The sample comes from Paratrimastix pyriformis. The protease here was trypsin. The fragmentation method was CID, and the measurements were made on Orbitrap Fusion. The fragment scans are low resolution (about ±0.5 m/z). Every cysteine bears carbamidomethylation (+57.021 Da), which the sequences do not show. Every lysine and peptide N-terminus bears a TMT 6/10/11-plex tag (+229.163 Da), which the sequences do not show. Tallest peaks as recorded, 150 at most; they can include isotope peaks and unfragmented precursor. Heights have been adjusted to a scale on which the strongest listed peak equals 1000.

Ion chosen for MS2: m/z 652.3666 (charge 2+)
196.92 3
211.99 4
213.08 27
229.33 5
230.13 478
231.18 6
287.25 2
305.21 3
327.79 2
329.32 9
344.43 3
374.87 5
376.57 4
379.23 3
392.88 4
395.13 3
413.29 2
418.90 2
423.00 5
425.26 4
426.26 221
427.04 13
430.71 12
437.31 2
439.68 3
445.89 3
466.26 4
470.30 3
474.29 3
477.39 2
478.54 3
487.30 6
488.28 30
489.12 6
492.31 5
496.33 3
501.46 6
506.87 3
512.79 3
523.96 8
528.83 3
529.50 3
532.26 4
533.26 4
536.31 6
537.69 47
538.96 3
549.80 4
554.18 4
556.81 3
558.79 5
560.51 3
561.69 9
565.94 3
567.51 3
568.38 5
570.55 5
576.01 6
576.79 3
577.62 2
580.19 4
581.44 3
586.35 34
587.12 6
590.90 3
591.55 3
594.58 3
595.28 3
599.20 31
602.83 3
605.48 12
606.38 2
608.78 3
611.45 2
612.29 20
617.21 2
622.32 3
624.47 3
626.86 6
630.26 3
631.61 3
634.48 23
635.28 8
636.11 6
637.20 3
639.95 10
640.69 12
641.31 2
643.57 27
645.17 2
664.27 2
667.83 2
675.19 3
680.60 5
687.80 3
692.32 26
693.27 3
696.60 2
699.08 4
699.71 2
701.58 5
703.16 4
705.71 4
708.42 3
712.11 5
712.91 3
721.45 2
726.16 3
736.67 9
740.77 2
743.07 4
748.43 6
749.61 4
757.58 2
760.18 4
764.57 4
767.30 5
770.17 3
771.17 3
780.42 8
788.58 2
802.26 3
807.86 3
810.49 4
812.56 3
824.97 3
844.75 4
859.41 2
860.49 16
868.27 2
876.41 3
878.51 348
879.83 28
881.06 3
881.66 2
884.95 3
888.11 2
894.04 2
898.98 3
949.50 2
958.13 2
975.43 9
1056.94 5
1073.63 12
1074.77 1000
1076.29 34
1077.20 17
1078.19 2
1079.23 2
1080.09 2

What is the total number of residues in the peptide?
9 amino acid residues.

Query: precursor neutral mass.
Using (m/z − 1.00728) × 2, the mass is 1302.719 Da.

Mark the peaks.
230.13: y2, 426.26: y4, 692.32: b4, 878.51: b5, 1074.77: b7, 213.08: y2-NH3, 643.57: p-H2O^2, 693.27: b4 iso1

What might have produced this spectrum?
VYLSWPVPN, near certain

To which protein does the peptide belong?
N-acetylglucosamine-1-phosphotransferase subunits alpha/beta (PAPYR_7031, A0ABQ8UGE0), residues 234 to 242.